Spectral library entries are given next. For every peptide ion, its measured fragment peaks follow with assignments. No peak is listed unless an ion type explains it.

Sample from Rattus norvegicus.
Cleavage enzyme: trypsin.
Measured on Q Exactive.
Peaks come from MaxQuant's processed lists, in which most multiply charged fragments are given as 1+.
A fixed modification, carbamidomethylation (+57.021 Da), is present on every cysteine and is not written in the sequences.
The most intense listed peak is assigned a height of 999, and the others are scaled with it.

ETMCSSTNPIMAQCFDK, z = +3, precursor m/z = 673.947
147.112 140 y1
183.149 347 int. PI-CO
198.087 51 int. TN-H2O
200.102 51 int. AQ
203.084 34 int. MA
203.101 57 a2
211.143 86 int. PI
212.102 27 int. NP
213.086 121 b2-H2O
216.098 79 int. TN
230.059 28 int. CS-H2O
231.096 55 b2
244.129 32 y2-H2O
248.069 44 int. CS
262.139 88 y2
280.110 75 int. CF-CO
292.077 47 int. MC
308.106 36 int. CF
331.141 85 int. MAQ
342.183 32 int. PIM
344.127 107 b3-H2O
360.132 42 int. AQC
379.111 46 int. MCS
409.208 124 y3
423.131 87 int. CFD
504.157 56 b4-H2O
555.253 32 y9(2+)
569.236 269 y4
591.189 35 b5-H2O
609.203 27 b5
679.290 60 y5-H2O
680.273 137 y5-NH3
697.296 80 y5
768.330 411 y6
779.263 38 b7-H2O
893.312 82 b8-H2O
899.371 999 y7
911.318 59 b8
1012.465 83 y8
1109.506 233 y9
Assignment confidence: 99%

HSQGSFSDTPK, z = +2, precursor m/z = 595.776
84.081 524 imm(K-NH3)
101.108 51 imm(K)
110.072 999 imm(H)
120.081 119 imm(F)
129.102 445 y1-H2O
130.087 109 y1-NH3
147.113 223 y1
197.102 38 a2
225.099 179 b2
226.156 87 y2-H2O
244.165 305 y2
345.215 38 y3
846.351 45 b8
929.381 43 b9-H2O
966.469 42 y9
1053.487 51 y10
Assignment confidence: 98%

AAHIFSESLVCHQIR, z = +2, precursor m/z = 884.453
175.119 49 y1
262.129 159 b3-H2O
280.140 999 b3
365.228 105 a4
393.223 214 b4
416.260 41 y3
451.184 40 int. FSES
540.295 65 b5
553.318 54 y4
713.350 117 y5
812.417 64 y6
925.501 56 y7
1012.531 207 y8
1141.576 127 y9
1211.577 40 y10-NH3
1228.607 419 y10
1358.650 67 y11-NH3
1375.676 907 y11
1488.758 286 y12
1625.818 83 y13
Assignment confidence: 99%

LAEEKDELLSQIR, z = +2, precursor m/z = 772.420
157.133 253 a2
158.091 41 y1-NH3
173.092 34 int. AE-CO
175.118 286 y1
185.128 412 b2
201.087 130 int. AE
201.123 31 int. LS
216.097 41 int. SQ
231.096 53 int. EE-CO
241.081 43 int. EE-H2O
243.134 44 int. EL
259.091 67 int. EE
271.175 35 y2-NH3
288.202 200 y2
314.168 168 b3
329.183 38 int. LSQ
330.128 79 int. AEE
356.217 31 int. ELL
358.159 31 int. DEL
373.171 33 int. EKD
416.260 41 y3
443.213 101 b4
486.263 25 y4-NH3
503.293 349 y4
606.832 78 y10-H2O(2+)
616.378 360 y5
680.353 52 y11(2+)
686.330 54 b6
729.459 326 y6
763.413 39 p-H2O(2+)
815.382 32 b7
840.499 29 y7-H2O
858.503 438 y7
955.520 28 y8-H2O
973.527 999 y8
1101.622 622 y9
1230.666 196 y10
1341.687 178 y11-H2O
1430.740 196 y12
Assignment confidence: 99%

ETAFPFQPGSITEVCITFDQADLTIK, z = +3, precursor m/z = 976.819
213.086 211 b2-H2O
231.096 140 b2
242.113 91 int. PGS
283.138 143 int. QPG
284.122 337 b3-H2O
302.134 256 b3
355.196 85 int. PGSI
361.243 220 y3
373.185 754 int. PFQ
421.206 125 a4
449.201 102 b4
474.326 189 y4
520.254 86 int. FPFQ
527.255 93 int. PFQPG
585.282 268 int. PGSITE
589.355 172 y5
660.389 196 y6
771.421 94 y7-NH3
788.446 253 y7
793.388 167 a7
803.369 138 b7-H2O
821.375 295 b7
903.472 512 y8
1050.542 548 y9
1133.581 87 y10-H2O
1151.589 999 y10
1240.605 84 y22(2+)
1264.676 334 y11
1424.702 527 y12
Assignment confidence: 99%